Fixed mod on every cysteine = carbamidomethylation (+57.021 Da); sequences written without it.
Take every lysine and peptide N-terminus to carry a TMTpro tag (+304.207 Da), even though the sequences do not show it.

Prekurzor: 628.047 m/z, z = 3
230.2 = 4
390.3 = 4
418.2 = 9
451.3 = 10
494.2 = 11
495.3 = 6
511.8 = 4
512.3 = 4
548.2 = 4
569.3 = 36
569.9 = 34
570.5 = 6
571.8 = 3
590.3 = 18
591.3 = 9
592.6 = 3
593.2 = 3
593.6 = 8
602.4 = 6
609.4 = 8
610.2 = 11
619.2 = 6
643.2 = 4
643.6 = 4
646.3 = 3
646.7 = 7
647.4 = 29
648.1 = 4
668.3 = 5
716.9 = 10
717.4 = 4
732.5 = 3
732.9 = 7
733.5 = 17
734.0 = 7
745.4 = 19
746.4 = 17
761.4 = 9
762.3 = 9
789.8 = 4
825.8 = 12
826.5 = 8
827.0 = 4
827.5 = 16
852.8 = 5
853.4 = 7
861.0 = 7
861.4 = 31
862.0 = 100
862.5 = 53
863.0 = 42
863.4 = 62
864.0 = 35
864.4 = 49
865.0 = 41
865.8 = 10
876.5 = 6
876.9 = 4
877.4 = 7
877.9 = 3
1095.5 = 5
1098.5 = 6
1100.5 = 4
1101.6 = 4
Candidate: IGDKDFFK, probability 90%
Modifications: only the fixed ones
Elemental formula: C70[13C]21H143N13[15N]6O22
Theoretical neutral mass: 1881.1182 Da
Share of listed intensity explained: 17%
Protein: Aminopeptidase N (KY5_5634, A0A291QGC1)
Position in protein: 409-416
Protein's organism: Streptomyces formicae
Observed mass: 1881.119 Da
Stretches of unproven order: G2-D3
Ion assignments:
230.2 = 4 [?]
390.3 = 4 [a(1)]
418.2 = 9 [b(1)]
451.3 = 10 [y(1)]
494.2 = 11 [?]
495.3 = 6 [?]
511.8 = 4 [b(4)^2]
512.3 = 4 [?]
548.2 = 4 [?]
569.3 = 36 [b(5)^2]
569.9 = 34 [?]
570.5 = 6 [?]
571.8 = 3 [?]
590.3 = 18 [b(3)]
591.3 = 9 [b(3) isotope]
592.6 = 3 [?]
593.2 = 3 [?]
593.6 = 8 [?]
602.4 = 6 [?]
609.4 = 8 [?]
610.2 = 11 [?]
619.2 = 6 [?]
643.2 = 4 [?]
643.6 = 4 [?]
646.3 = 3 [?]
646.7 = 7 [?]
647.4 = 29 [y(5)^2]
648.1 = 4 [?]
668.3 = 5 [?]
716.9 = 10 [b(7)^2]
717.4 = 4 [?]
732.5 = 3 [?]
732.9 = 7 [y(7)^2]
733.5 = 17 [?]
734.0 = 7 [?]
745.4 = 19 [y(3)]
746.4 = 17 [?]
761.4 = 9 [?]
762.3 = 9 [?]
789.8 = 4 [?]
825.8 = 12 [?]
826.5 = 8 [?]
827.0 = 4 [?]
827.5 = 16 [?]
852.8 = 5 [?]
853.4 = 7 [?]
861.0 = 7 [?]
861.4 = 31 [?]
862.0 = 100 [?]
862.5 = 53 [?]
863.0 = 42 [?]
863.4 = 62 [?]
864.0 = 35 [?]
864.4 = 49 [?]
865.0 = 41 [?]
865.8 = 10 [?]
876.5 = 6 [?]
876.9 = 4 [?]
877.4 = 7 [?]
877.9 = 3 [?]
1095.5 = 5 [?]
1098.5 = 6 [?]
1100.5 = 4 [?]
1101.6 = 4 [?]

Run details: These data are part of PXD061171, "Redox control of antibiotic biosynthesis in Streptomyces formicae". Sample origin: Streptomyces formicae. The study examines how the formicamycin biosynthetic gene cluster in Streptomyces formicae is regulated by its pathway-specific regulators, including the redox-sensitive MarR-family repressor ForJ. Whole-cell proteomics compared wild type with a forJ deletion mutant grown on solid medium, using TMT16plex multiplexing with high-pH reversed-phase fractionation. The proteins were cleaved with trypsin. The fragmentation method was CID, and the measurements were made on Orbitrap Eclipse. Fragments were measured at unit resolution, so match them within 0.5 m/z.